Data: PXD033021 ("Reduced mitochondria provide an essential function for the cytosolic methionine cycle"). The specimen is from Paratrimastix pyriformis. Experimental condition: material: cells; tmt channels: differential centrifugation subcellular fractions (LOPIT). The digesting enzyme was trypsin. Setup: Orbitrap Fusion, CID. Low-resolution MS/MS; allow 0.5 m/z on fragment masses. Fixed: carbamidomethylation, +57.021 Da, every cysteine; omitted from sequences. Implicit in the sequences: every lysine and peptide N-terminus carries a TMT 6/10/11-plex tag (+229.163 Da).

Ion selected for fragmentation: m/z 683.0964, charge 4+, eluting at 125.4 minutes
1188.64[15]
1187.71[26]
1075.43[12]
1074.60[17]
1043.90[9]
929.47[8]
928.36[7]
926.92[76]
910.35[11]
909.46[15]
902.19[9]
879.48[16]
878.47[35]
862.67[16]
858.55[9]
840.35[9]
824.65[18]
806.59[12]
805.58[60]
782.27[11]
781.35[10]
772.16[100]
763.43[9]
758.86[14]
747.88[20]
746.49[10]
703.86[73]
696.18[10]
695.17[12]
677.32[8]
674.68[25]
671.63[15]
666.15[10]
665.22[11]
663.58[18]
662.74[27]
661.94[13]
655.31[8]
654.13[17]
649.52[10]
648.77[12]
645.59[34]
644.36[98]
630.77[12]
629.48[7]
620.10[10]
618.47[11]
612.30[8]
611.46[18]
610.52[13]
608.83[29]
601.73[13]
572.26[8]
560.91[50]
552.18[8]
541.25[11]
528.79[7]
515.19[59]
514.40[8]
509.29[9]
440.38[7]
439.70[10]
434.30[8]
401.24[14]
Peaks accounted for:
644.36 → y5
781.35 → y6 +H
878.47 → y7 +P
560.91 → y9(2+) +NQ
618.47 → y10(2+) +D
772.16 → y13(2+) +HGL
515.19 → y13(3+)
902.19 → y15(2+) +FL
840.35 → b5
1074.60 → b7 +SF
1187.71 → b8 +L
747.88 → b11(2+) +HGL
805.58 → b12(2+) +D
862.67 → b13(2+) +N
926.92 → b14(2+) +Q
1043.90 → b16(2+) +PH
909.46 → b6-18
434.30 → y3 or b2
879.48 → y7 M+1
910.35 → b6-18 M+1
1075.43 → b7 M+1
1188.64 → b8 M+1
Assignment: FGYGWSFLHGLDNQPHPLCVR (prob. 0.99)
Modified residues: only the fixed ones
Chemical formula: C124[13C]4H182N33[15N]O31S
Calculated mass: 2728.3536 Da
Precursor mass error: +1.1 ppm
Bonds covered: 10 of 20
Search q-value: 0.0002
Taxon: Paratrimastix pyriformis